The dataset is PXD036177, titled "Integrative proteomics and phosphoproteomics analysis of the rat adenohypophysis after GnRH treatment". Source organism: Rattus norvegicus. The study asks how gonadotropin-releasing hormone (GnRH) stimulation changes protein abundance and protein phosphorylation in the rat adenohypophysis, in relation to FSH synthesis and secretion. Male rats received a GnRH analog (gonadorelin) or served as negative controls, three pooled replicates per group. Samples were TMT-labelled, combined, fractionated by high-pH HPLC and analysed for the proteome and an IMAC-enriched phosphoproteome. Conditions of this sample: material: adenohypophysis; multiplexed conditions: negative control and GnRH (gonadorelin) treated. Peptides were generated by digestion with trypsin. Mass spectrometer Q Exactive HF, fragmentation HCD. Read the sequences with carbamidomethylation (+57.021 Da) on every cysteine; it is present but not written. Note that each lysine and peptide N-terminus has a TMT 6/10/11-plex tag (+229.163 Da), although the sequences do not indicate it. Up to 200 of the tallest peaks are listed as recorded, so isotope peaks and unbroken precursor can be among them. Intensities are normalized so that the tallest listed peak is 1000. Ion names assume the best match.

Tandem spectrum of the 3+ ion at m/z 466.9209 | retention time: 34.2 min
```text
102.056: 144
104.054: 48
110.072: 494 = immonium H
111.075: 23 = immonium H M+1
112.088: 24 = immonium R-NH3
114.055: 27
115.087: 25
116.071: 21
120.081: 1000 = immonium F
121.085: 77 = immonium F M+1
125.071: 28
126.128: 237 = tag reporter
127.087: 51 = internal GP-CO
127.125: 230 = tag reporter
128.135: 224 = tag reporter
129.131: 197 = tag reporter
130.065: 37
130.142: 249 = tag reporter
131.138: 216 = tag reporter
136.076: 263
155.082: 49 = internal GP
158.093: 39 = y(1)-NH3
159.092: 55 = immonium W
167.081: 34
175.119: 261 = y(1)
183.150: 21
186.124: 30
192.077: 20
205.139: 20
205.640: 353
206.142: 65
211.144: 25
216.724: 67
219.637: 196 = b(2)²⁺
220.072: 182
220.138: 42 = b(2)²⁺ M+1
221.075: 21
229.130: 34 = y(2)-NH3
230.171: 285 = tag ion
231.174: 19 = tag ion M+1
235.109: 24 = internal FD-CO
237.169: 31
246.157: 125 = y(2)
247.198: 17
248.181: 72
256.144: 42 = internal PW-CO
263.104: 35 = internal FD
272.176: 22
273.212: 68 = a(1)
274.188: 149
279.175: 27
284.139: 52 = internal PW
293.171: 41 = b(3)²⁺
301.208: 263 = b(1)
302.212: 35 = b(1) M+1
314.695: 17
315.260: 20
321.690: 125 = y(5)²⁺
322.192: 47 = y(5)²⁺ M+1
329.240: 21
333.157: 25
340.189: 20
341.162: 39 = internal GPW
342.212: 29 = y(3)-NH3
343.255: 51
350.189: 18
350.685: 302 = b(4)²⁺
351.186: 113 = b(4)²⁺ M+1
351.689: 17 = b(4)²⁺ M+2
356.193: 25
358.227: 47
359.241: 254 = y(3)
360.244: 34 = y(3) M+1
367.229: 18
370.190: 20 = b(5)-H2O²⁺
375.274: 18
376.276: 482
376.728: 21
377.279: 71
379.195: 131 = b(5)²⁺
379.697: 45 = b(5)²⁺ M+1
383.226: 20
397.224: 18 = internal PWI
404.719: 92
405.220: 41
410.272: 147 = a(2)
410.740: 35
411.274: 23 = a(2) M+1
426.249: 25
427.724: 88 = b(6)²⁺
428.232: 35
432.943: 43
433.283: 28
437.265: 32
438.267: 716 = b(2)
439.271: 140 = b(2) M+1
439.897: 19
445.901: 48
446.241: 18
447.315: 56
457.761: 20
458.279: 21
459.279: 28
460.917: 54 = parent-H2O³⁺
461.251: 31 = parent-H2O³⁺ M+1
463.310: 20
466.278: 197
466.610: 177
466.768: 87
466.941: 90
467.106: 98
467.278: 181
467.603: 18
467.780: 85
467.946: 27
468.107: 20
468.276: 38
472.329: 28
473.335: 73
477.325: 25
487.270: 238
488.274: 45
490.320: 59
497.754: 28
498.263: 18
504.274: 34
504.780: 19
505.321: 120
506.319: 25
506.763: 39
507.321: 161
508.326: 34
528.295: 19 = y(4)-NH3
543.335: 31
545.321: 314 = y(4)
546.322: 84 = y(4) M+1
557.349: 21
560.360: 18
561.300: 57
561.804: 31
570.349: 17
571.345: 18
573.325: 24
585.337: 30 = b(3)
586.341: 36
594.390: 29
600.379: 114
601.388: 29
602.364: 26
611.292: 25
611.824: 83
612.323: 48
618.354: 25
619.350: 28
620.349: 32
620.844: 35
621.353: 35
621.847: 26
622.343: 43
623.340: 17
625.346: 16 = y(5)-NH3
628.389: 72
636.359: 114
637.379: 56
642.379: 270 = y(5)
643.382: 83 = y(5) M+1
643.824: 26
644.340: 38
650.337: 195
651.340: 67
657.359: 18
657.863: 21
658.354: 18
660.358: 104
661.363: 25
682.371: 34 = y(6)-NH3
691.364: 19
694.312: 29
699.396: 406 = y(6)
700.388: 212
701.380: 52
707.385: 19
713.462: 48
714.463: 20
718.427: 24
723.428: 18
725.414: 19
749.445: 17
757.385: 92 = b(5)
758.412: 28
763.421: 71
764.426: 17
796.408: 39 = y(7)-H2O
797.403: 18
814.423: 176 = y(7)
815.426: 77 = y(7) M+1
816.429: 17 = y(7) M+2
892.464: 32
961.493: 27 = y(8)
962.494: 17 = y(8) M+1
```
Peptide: AHFDGPWIAR
Confidence: 99%
Calculated mass: 1397.7407 Da; Observed mass: 1397.741 Da; Stretches of unproven order: none